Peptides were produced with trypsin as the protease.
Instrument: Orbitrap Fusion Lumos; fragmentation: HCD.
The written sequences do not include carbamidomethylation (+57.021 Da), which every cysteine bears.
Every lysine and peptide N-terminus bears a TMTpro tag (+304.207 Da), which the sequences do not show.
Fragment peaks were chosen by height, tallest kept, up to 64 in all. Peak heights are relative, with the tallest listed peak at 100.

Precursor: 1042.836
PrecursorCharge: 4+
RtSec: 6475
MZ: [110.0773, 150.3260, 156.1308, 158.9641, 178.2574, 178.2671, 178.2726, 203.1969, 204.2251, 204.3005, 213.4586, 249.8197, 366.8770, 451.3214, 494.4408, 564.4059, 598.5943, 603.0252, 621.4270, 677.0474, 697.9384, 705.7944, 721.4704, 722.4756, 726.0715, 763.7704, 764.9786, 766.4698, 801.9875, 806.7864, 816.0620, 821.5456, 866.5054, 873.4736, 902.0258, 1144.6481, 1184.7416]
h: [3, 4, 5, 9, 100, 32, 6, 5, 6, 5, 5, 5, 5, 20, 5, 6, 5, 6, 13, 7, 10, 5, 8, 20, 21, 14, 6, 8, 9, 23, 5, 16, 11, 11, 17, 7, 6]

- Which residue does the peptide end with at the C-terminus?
  Lysine (K).

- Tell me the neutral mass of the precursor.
  4167.315 Da, found by subtracting 1.00728 from the m/z and multiplying the difference by 4.

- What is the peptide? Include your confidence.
  1. TKQFAPIHAEAPEFIEMSVEQEILVTGIK (confidence 99%)

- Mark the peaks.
  y(1): 451.3214
y(2): 564.4059
y(3): 621.4270
b(13)+++: 677.0474
b(7)++: 697.9384
y(4): 722.4756
b(14)+++: 726.0715
b(15)+++: 763.7704
b(8)++: 766.4698
b(9)++: 801.9875
b(16)+++: 806.7864
y(5): 821.5456
b(10)++: 866.5054
b(11)++: 902.0258
b(5): 1184.7416